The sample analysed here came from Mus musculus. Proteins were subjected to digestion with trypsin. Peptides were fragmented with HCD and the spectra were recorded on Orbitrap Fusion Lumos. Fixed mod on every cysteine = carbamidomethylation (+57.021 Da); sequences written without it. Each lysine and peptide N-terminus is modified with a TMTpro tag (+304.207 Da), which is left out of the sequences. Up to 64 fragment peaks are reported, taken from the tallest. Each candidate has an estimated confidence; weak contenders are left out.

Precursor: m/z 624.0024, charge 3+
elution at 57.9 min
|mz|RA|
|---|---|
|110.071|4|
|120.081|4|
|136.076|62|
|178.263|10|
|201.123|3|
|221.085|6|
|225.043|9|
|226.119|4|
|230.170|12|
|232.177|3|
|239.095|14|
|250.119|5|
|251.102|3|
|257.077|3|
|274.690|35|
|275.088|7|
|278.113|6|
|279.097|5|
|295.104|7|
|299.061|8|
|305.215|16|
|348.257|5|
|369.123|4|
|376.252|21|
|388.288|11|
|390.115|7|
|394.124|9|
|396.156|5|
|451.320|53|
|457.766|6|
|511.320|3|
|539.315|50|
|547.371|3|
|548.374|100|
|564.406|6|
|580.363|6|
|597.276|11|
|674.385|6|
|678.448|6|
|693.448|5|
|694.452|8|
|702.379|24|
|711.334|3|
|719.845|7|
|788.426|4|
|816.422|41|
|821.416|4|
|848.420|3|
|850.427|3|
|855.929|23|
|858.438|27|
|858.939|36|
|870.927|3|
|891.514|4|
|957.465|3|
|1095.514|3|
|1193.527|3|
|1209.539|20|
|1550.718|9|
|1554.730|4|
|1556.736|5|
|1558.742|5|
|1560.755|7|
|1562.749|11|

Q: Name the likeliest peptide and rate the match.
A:
#1 AYYNYDDLPK (0.99)

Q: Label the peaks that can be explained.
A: y1 (451.320) | y2 (548.374) | y2++ (274.690) | y5 (891.514) | b1 (376.252) | b2 (539.315) | b3 (702.379) | b4 (816.422) | b7 (1209.539) | a1 (348.257) | a2 (511.320) | a3 (674.385) | a4 (788.426) | internal YN-CO (250.119) | internal YD-CO (251.102) | internal YN (278.113) | internal YD (279.097) | internal YDD (394.124) | immonium Y (136.076) | whole tag (305.215)

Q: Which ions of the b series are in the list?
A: b1, b2, b3, b4 and b7.

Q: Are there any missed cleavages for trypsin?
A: No missed cleavages.